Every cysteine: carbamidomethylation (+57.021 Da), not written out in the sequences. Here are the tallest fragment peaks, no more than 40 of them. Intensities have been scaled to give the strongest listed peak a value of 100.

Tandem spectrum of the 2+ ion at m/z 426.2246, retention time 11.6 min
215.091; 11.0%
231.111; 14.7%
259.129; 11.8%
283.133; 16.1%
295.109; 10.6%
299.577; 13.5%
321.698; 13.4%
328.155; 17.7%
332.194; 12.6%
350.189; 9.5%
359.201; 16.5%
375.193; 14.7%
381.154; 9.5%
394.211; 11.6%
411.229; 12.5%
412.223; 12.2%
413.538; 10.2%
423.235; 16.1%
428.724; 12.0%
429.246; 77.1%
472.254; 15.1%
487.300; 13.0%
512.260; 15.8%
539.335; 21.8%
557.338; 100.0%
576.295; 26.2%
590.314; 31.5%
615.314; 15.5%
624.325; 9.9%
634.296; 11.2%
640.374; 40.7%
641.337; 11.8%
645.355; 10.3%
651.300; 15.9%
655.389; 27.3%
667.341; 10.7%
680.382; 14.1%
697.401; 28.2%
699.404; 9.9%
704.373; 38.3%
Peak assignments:
y3 332.194
y4 429.246
y5 557.338
y6 704.373
b2 295.109
y6-CH4SO 640.374
b2-CH4SO 231.111
b6-CH4SO 641.337
Shortlist:
1. FM(ox)KPGQK [0.95]
Formula: C38H62N10O10S | Theoretical neutral mass: 850.4371 Da | Precursor mass error: -2.9 ppm | Explained intensity: 39% | Cleavages seen: 4 of 6 | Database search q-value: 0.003 | Observed mass: 850.435 Da | Order taken from the database: G5-K7

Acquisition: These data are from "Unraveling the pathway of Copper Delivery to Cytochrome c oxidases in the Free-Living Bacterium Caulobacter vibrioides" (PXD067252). Origin (species): Caulobacter vibrioides NA1000. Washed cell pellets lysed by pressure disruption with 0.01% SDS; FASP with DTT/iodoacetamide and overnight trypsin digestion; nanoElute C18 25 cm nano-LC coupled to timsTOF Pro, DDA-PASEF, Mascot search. Sample conditions: strain: NA1000; material: whole cells. Enzyme: trypsin. Mass spectrometer: timsTOF Pro.